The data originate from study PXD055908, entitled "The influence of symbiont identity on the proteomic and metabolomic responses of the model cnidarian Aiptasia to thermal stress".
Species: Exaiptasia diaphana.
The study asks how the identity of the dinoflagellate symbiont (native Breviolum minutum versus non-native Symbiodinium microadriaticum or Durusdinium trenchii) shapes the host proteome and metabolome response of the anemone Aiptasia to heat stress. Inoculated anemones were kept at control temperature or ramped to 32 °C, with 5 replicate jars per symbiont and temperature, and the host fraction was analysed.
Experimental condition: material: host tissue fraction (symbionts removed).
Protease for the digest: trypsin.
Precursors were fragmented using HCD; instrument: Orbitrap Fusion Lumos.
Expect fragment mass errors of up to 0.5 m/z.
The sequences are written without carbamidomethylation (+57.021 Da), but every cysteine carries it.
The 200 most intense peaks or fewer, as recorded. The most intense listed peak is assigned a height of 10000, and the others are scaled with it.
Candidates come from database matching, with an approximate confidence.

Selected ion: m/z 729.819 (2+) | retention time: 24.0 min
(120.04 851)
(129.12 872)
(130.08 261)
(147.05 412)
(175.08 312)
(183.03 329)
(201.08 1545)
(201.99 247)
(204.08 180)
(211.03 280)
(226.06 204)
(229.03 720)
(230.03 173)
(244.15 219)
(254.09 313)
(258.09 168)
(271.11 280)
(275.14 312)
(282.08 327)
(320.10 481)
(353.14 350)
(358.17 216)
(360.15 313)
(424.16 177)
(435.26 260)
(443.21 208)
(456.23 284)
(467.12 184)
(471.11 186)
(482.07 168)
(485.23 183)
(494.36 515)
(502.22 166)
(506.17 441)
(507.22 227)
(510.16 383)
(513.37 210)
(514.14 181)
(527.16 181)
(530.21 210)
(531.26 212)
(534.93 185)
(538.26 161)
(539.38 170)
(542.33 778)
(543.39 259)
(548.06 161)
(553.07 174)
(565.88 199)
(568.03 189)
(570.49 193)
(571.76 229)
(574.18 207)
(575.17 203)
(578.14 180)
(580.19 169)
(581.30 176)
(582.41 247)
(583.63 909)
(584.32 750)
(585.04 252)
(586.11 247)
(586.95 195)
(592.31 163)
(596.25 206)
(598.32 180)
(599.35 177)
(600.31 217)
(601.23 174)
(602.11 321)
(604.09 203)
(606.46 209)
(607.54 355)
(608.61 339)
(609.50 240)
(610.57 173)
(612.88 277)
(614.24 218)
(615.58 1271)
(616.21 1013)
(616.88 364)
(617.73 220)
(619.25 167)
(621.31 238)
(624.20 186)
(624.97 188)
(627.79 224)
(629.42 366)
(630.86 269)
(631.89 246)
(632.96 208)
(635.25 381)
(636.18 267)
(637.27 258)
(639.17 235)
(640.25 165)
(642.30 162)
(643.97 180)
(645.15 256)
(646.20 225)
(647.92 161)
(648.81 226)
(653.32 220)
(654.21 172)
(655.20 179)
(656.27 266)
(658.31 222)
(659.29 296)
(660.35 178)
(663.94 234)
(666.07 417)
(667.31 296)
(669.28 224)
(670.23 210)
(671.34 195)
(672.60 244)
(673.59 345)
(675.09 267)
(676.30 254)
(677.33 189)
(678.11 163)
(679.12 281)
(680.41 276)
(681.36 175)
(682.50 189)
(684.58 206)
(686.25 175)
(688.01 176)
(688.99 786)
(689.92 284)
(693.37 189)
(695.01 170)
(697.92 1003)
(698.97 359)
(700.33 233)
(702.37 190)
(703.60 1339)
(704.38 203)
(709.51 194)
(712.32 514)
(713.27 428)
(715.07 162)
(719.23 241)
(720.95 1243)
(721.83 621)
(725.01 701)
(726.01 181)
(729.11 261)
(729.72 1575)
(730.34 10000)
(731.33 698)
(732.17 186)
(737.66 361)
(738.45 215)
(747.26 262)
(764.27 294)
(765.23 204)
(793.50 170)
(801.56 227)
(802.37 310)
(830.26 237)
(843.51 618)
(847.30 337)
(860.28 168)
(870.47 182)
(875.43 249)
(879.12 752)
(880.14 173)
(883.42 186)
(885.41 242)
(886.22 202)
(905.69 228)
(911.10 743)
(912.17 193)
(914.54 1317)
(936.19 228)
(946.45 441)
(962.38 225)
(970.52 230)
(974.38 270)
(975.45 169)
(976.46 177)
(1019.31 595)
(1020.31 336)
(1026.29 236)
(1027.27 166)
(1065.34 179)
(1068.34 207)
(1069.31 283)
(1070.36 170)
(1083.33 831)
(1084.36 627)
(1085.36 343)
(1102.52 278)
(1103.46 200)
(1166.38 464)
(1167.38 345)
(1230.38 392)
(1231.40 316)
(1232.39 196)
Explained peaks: y(1) = 147.05; y(2) = 275.14; y(3) = 435.26; y(4) = 506.17; y(5) = 635.25; y(6) = 764.27; y(7) = 911.10; y(8) = 1026.29; y(9) = 1083.33; y(9)^2 = 542.33; y(10) = 1230.38; y(10)^2 = 615.58; b(2) = 229.03; b(5) = 548.06; b(2)-H2O = 211.03; b(3)-H2O = 358.17; b(5)-H2O = 530.21; a(2) = 201.08; precursor-H2O^2 = 720.95; immonium F = 120.04; y(7)+i = 912.17; y(8)+i = 1027.27; y(9)+i = 1084.36; y(10)+i = 1231.40
Suggested sequence: EVFGDM[+15.9949]EEACKK
Assignment confidence: confident, 99%
Not ruled out: n/a
Molecular formula: C60H95N15O23S2; Bond coverage: 10 of 11; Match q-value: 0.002; From protein: Uncharacterized protein (A0A913WWE5); Organism: Exaiptasia diaphana; Residues the ladder does not order: E1-V2